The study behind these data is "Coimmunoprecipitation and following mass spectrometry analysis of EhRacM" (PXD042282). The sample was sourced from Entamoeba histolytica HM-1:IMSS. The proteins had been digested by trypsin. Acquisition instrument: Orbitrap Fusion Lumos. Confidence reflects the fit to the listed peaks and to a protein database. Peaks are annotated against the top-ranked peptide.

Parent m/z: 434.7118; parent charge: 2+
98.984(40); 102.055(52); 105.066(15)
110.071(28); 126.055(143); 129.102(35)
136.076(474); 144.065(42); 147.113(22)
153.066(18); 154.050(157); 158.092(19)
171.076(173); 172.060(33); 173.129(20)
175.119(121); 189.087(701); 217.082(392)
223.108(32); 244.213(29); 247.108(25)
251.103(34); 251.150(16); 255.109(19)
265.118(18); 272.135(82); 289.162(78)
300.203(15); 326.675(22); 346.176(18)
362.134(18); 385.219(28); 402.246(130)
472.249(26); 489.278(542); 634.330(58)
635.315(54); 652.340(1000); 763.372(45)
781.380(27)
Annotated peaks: 175.119 (y1) | 289.162 (y2) | 402.246 (y3) | 489.278 (y4) | 652.340 (y5) | 326.675 (y5^2) | 781.380 (y6) | 217.082 (b2) | 158.092 (y1-17) | 272.135 (y2-17) | 385.219 (y3-17) | 472.249 (y4-17) | 634.330 (y5-18) | 635.315 (y5-17) | 763.372 (y6-18) | 362.134 (b3-18) | 189.087 (a2) | 223.108 (internal-YS-28) | 251.103 (internal-YS) | 102.055 (Imm-E) | 136.076 (Imm-Y)
First choice: SEYSLNR - secure
Matched intensity: 82%
Bond coverage: 6 of 6
Source protein: V-type proton ATPase 16 kDa proteolipid subunit c (VMA3, Q24810)
Location: 90-96
Observed mass: 867.409 Da